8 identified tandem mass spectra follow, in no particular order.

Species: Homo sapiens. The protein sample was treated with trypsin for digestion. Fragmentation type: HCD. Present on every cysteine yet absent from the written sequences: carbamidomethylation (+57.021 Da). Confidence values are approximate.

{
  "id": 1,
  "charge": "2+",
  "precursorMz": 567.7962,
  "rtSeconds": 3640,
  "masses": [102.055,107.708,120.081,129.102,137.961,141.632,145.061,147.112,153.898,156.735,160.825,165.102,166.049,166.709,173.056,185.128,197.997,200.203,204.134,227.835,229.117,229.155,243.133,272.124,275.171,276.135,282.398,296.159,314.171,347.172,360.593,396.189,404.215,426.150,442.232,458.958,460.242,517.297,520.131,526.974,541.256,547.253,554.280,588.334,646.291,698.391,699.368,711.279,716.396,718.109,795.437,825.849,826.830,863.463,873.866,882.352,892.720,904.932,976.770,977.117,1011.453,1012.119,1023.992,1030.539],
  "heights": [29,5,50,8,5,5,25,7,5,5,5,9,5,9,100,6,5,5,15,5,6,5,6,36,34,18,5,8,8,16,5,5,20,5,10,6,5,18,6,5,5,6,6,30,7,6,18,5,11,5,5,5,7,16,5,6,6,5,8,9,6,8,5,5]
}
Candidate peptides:
1. (carb)-EVFQALEAGK (prob. 0.99)
Modifications: carbamylation on the N-terminus | Precursor error: +5.4 ppm | Share of listed intensity explained: 68% | Taxon: Homo sapiens | Precursor neutral mass: 1133.578 Da | Order not shown by the fragments: none
Ions assigned: 147.112 y1, 204.134 y2, 275.171 y3, 404.215 y4, 517.297 y5, 588.334 y6, 716.396 y7, 863.463 y8, 173.056 b1, 272.124 b2, 547.253 b4, 129.102 y1-18, 699.368 y7-17, 145.061 a1, 185.128 internal AL, 243.133 internal LE, 276.135 internal FQ, 296.159 internal ALE-18, 314.171 internal ALE, 347.172 internal FQA, 442.232 internal QALE, 102.055 imm(E), 120.081 imm(F)

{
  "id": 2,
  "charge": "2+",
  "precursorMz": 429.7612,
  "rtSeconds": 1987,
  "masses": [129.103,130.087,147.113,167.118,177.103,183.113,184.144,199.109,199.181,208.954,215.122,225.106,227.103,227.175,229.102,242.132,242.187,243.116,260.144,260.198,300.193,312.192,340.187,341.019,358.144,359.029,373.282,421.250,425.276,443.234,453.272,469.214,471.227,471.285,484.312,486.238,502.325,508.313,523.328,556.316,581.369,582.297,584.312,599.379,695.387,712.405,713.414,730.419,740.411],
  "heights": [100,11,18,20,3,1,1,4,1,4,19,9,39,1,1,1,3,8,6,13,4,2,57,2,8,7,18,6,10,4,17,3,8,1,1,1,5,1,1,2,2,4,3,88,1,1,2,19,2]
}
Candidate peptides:
1. KMPEILK (prob. 0.99)
Modifications: none | Precursor error: +3.9 ppm | Share of listed intensity explained: 74% | Taxon: Homo sapiens | Precursor neutral mass: 857.508 Da | Order not shown by the fragments: none
Ions assigned: 147.113 y1, 260.198 y2, 373.282 y3, 502.325 y4, 599.379 y5, 300.193 y5^2, 730.419 y6, 260.144 b2, 486.238 b4, 712.405 b6, 129.103 y1-18, 130.087 y1-17, 242.187 y2-18, 484.312 y4-18, 581.369 y5-18, 242.132 b2-18, 243.116 b2-17, 469.214 b4-17, 582.297 b5-17, 695.387 b6-17, 421.250 p-17^2, 340.187 internal PEI, 358.144 internal MPE, 453.272 internal PEIL, 471.227 internal MPEI

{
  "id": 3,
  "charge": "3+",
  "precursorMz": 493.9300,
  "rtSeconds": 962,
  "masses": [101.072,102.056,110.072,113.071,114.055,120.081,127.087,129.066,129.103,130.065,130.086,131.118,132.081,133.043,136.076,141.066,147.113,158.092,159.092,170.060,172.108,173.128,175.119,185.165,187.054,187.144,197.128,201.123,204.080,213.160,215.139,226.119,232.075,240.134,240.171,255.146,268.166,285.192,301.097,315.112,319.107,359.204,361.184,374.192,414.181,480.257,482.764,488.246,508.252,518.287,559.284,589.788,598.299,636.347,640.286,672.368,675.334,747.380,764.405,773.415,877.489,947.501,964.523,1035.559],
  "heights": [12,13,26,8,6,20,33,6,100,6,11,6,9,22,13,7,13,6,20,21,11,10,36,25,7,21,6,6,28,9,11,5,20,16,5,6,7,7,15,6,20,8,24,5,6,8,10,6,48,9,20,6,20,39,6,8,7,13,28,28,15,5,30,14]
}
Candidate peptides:
1. (carb)-LKCASLQKFGER (prob. 0.99)
Modifications: carbamylation on the N-terminus | Precursor error: +1.2 ppm | Share of listed intensity explained: 59% | Taxon: Homo sapiens | Precursor neutral mass: 1478.768 Da | Order not shown by the fragments: L1-K2, G10-E11
Ions assigned: 175.119 y1, 361.184 y3, 508.252 y4, 636.347 y5, 764.405 y6, 877.489 y7, 964.523 y8, 482.764 y8^2, 1035.559 y9, 518.287 y9^2, 598.299 y10^2, 285.192 b2, 158.092 y1-17, 747.380 y6-17, 374.192 y6-17^2, 947.501 y8-17, 589.788 y10-17^2, 268.166 b2-17, 129.103 a1, 173.128 internal SL-28, 201.123 internal SL, 204.080 internal CA-28, 232.075 internal CA, 301.097 internal CAS-18, 319.107 internal CAS, 101.072 imm(Q), 102.056 imm(E), 120.081 imm(F), 133.043 imm(C(cam))

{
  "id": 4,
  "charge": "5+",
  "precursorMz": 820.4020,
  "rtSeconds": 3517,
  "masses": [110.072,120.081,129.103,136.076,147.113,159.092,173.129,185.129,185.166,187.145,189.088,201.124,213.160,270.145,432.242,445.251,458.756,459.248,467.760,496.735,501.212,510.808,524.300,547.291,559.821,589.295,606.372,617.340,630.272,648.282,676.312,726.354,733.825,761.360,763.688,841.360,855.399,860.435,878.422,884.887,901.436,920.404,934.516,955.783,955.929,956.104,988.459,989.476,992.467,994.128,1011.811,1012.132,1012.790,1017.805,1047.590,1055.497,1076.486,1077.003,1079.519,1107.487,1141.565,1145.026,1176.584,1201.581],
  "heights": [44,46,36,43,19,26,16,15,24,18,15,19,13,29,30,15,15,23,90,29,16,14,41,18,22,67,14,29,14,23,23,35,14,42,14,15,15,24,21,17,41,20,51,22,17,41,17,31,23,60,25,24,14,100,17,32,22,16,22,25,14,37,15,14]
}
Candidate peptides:
1. KHQVLEQALADYAQTIHQLAASSQDMIDHEHPESTR (prob. 0.99)
Modifications: none | Precursor error: +1.8 ppm | Share of listed intensity explained: 65% | Taxon: Homo sapiens | Precursor neutral mass: 4096.974 Da | Order not shown by the fragments: K1-L5, E6-Q7, A13-T15, Q18-L19, S23-Q24, M26-I27, P32-R36
Ions assigned: 589.295 y5, 726.354 y6, 855.399 y7, 992.467 y8, 496.735 y8^2, 1107.487 y9, 676.312 y11^2, 733.825 y12^2, 841.360 y14^2, 884.887 y15^2, 920.404 y16^2, 955.929 y17^2, 1076.486 y19^2, 1145.026 y20^2, 763.688 y20^3, 1201.581 y21^2, 901.436 y24^3, 955.783 y25^3, 994.128 y26^3, 1017.805 y27^3, 1055.497 y28^3, 606.372 b5, 432.242 b7^2, 934.516 b8, 467.760 b8^2, 1047.590 b9, 524.300 b9^2, 559.821 b10^2, 617.340 b11^2, 458.756 b8-18^2, 459.248 b8-17^2, 185.129 internal AL, 185.166 internal VL-28, 189.088 internal ST, 213.160 internal VL, 110.072 imm(H), 136.076 imm(Y)

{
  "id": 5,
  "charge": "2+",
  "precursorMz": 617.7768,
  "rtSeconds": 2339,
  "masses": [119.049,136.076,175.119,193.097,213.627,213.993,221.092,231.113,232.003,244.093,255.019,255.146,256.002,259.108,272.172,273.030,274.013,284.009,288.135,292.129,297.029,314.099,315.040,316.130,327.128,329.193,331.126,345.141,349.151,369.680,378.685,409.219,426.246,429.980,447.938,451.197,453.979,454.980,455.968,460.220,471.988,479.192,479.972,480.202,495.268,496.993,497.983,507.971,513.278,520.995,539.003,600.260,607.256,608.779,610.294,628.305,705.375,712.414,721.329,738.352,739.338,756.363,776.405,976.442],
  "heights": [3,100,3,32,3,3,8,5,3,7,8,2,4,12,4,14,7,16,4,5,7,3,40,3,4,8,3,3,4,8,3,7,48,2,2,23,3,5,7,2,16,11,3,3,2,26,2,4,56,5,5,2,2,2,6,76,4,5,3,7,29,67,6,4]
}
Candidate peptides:
1. (pyro)-QFGYQDSPGPR (prob. 0.99)
Modifications: cyclisation to pyroglutamate on the N-terminus | Precursor error: -1.9 ppm | Share of listed intensity explained: 71% | Taxon: Homo sapiens | Precursor neutral mass: 1233.539 Da | Order not shown by the fragments: Q1-F2
Ions assigned: 175.119 y1, 272.172 y2, 329.193 y3, 426.246 y4, 513.278 y5, 628.305 y6, 756.363 y7, 378.685 y7^2, 460.220 y8^2, 976.442 y9, 259.108 b2, 316.130 b3, 479.192 b4, 607.256 b5, 255.146 y2-17, 409.219 y4-17, 495.268 y5-18, 610.294 y6-18, 738.352 y7-18, 739.338 y7-17, 369.680 y7-18^2, 231.113 a2, 288.135 a3, 451.197 a4, 608.779 p-18^2, 193.097 internal GY-28, 221.092 internal GY, 244.093 internal QD, 292.129 internal YQ, 331.126 internal QDS, 349.151 internal GYQ, 136.076 imm(Y)

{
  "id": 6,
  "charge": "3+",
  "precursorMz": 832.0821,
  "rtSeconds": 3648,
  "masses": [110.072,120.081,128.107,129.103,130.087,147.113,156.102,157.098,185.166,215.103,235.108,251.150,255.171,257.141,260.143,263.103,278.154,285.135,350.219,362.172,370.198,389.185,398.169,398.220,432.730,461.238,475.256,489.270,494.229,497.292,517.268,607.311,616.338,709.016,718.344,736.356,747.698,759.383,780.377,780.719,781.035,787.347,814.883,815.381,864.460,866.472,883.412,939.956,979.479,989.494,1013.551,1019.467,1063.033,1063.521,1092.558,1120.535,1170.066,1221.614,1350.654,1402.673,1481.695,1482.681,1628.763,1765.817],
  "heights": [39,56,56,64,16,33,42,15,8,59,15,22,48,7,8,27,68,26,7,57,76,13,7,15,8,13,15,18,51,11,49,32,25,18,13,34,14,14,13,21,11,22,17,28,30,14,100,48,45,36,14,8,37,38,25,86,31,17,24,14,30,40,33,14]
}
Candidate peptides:
1. (ac)-LVDFVIHFMEEIDKEISEMK (prob. 0.99)
Modifications: acetylation on the N-terminus | Precursor error: +2.9 ppm | Share of listed intensity explained: 89% | Taxon: Homo sapiens | Precursor neutral mass: 2493.224 Da | Order not shown by the fragments: S17-E18
Ions assigned: 147.113 y1, 278.154 y2, 494.229 y4, 607.311 y5, 736.356 y6, 864.460 y7, 432.730 y7^2, 979.479 y8, 1092.558 y9, 1221.614 y10, 1350.654 y11, 1481.695 y12, 1628.763 y13, 814.883 y13^2, 1765.817 y14, 883.412 y14^2, 939.956 y15^2, 989.494 y16^2, 1063.033 y17^2, 709.016 y17^3, 1120.535 y18^2, 1170.066 y19^2, 156.102 b1, 255.171 b2, 370.198 b3, 517.268 b4, 616.338 b5, 866.472 b7, 1013.551 b8, 1402.673 b11, 129.103 y1-18, 130.087 y1-17, 260.143 y2-18, 389.185 y3-18, 718.344 y6-18, 128.107 a1, 489.270 a4, 215.103 internal VD, 235.108 internal DF-28, 251.150 internal IH, 257.141 internal HF-28, 263.103 internal DF, 285.135 internal HF, 350.219 internal VIH, 362.172 internal VDF, 398.220 internal IHF, 461.238 internal VDFV, 475.256 internal DFVI, 497.292 internal FVIH, 110.072 imm(H), 120.081 imm(F), 815.381 y13^2 M+1

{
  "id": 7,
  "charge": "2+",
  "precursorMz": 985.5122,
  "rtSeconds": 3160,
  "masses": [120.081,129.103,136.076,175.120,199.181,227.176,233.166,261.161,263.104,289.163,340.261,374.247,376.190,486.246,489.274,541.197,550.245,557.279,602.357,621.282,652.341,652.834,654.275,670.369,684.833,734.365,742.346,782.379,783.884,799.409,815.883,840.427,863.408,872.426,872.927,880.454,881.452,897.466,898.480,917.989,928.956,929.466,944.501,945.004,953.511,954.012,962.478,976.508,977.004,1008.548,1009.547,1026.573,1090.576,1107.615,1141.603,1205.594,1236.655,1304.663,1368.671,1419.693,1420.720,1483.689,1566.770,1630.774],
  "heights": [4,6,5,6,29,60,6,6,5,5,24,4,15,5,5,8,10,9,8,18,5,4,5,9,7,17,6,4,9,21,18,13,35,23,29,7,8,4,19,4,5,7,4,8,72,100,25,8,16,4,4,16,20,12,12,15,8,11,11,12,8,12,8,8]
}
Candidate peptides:
1. LLLFDYDKVELANM(ox)NR (prob. 0.99)
Modifications: oxidation on M14 | Precursor error: +6.1 ppm | Share of listed intensity explained: 93% | Taxon: Homo sapiens | Precursor neutral mass: 1969.010 Da | Order not shown by the fragments: N13-M14
Ions assigned: 175.120 y1, 289.163 y2, 550.245 y4, 621.282 y5, 734.365 y6, 863.408 y7, 962.478 y8, 1090.576 y9, 1205.594 y10, 1368.671 y11, 684.833 y11^2, 1483.689 y12, 742.346 y12^2, 1630.774 y13, 815.883 y13^2, 872.426 y14^2, 227.176 b2, 340.261 b3, 602.357 b5, 880.454 b7, 1008.548 b8, 1107.615 b9, 1236.655 b10, 486.246 y4-64, 557.279 y5-64, 670.369 y6-64, 799.409 y7-64, 898.480 y8-64, 1026.573 y9-64, 1141.603 y10-64, 1304.663 y11-64, 652.834 y11-64^2, 1419.693 y12-64, 1566.770 y13-64, 783.884 y13-64^2, 840.427 y14-64^2, 199.181 a2, 953.511 p-64^2, 976.508 p-18^2, 977.004 p-17^2, 233.166 internal LF-28, 261.161 internal LF, 263.104 internal FD, 374.247 internal LLF, 376.190 internal LFD, 489.274 internal LLFD, 541.197 internal FDYD, 120.081 imm(F), 136.076 imm(Y), 872.927 y14^2 M+1, 881.452 b7 M+1, 954.012 p-64^2 M+1, 1009.547 b8 M+1

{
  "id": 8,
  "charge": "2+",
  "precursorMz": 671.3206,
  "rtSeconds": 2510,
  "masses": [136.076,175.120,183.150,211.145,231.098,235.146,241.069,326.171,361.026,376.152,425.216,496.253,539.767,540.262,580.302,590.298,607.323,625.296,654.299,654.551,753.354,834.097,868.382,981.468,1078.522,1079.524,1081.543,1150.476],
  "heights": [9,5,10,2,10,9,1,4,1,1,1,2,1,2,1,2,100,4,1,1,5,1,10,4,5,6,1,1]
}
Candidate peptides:
1. YVPLDQEAYSR as its M+1 isotope (prob. 0.90)
Modifications: none | Share of listed intensity explained: 33% | Taxon: Homo sapiens | Precursor neutral mass: 1340.627 Da (M+1 peak) | Order not shown by the fragments: Y1-V2, Y9-S10
Ions assigned: 175.120 y1, 425.216 y3, 496.253 y4, 625.296 y5, 753.354 y6, 868.382 y7, 981.468 y8, 1078.522 y9, 539.767 y9^2, 235.146 a2, 326.171 internal PLD, 136.076 imm(Y), 1079.524 y9 M+1